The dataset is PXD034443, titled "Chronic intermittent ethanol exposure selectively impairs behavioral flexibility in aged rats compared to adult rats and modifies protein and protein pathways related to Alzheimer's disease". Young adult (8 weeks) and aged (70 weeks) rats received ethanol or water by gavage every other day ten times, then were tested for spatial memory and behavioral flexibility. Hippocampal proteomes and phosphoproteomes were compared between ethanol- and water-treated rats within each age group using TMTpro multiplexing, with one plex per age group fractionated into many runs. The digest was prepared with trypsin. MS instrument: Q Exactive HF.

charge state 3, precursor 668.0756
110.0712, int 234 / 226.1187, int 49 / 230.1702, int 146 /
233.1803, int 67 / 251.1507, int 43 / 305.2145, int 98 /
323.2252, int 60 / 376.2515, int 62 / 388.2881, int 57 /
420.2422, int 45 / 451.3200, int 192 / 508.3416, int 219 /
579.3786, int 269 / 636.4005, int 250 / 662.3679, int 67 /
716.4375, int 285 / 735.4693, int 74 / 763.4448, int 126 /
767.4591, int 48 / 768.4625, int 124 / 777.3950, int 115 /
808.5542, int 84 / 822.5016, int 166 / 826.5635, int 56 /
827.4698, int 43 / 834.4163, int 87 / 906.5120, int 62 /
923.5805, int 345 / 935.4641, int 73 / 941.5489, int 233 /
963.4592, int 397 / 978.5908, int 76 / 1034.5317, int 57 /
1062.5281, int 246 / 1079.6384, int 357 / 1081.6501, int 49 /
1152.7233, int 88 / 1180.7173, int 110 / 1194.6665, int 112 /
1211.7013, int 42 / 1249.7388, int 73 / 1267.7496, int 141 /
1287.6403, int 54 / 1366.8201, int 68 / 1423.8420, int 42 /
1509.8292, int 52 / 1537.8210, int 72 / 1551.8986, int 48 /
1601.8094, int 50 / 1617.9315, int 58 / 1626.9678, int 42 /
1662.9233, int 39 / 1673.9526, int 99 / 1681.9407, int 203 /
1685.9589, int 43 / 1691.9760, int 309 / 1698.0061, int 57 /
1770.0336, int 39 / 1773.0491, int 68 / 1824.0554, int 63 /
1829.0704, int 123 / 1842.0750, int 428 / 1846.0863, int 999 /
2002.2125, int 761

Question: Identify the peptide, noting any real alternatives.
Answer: (+304.21)-AK(+304.21)N(+0.98)TGVSVGQK(+304.21), 0.99

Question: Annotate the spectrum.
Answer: parent at 2002.21, y8 at 1079.64, b3 at 923.58, y2 at 579.38, y3 at 636.40, y1 at 451.32, y5 at 822.50, b7 at 1267.75, y9 at 1194.67, b6 at 1180.72, whole tag at 305.21, a6 at 1152.72, b2 at 808.55, y7 at 978.59, y4 at 735.47, b7-H2O at 1249.74, b8 at 1366.82, b1 at 376.25, b5 at 1081.65, b10 at 1551.90, b9 at 1423.84, y10 at 1626.97

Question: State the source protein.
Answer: Opioid-binding protein/cell adhesion molecule (Opcml, P32736), residues 229 to 239.

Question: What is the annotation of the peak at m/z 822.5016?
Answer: The ion y5 gives the peak at m/z 822.5016; it corresponds to the last 5 residues (SVGQK), charge 1+.

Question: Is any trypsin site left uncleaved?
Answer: 1 skipped, after K2.